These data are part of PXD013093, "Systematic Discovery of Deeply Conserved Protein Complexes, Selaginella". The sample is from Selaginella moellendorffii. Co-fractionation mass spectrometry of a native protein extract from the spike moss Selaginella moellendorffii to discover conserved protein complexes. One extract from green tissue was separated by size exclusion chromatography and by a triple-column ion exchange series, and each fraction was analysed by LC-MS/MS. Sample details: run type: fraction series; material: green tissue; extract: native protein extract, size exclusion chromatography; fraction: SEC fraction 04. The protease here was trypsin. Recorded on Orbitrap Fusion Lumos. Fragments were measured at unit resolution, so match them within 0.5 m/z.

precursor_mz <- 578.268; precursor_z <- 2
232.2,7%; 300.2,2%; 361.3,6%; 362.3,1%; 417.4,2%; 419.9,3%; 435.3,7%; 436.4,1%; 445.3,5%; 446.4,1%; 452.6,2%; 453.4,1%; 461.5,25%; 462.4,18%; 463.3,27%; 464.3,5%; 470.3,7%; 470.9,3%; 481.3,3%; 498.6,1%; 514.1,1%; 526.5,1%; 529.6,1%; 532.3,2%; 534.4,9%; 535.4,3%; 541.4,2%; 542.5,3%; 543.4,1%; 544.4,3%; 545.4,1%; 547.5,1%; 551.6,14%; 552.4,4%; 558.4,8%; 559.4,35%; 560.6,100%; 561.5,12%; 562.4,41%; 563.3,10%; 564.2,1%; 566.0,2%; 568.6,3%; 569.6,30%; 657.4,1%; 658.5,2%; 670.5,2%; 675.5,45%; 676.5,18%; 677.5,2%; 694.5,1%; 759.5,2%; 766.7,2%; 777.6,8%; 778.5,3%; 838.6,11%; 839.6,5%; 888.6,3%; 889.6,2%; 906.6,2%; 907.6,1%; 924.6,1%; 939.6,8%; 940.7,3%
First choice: ESTYVNTEGR (confidence 99%)
PTMs: none; Explained intensity: 54%; Backbone bonds with an ion: 6 of 9; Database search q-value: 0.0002; Neutral mass: 1154.521 Da
Explained peaks: 232.2 -> y_2+; 361.3 -> y_3+; 462.4 -> y_4+; 675.5 -> y_6+; 838.6 -> y_7+; 419.9 -> y_7++; 939.6 -> y_8+; 481.3 -> b_4+; 694.5 -> b_6+; 445.3 -> y_4-NH3+; 558.4 -> y_5-H2O+; 658.5 -> y_6-NH3+; 461.5 -> y_8-H2O++; 300.2 -> b_3-H2O+; 463.3 -> b_4-H2O+; 562.4 -> b_5-H2O+; 777.6 -> b_7-H2O+; 906.6 -> b_8-H2O+; 569.6 -> parent-H2O++; 362.3 -> y_3+ iso1; 446.4 -> y_4-NH3+ iso1; 563.3 -> b_5-H2O+ iso1; 676.5 -> y_6+ iso1; 839.6 -> y_7+ iso1; 907.6 -> b_8-H2O+ iso1; 940.7 -> y_8+ iso1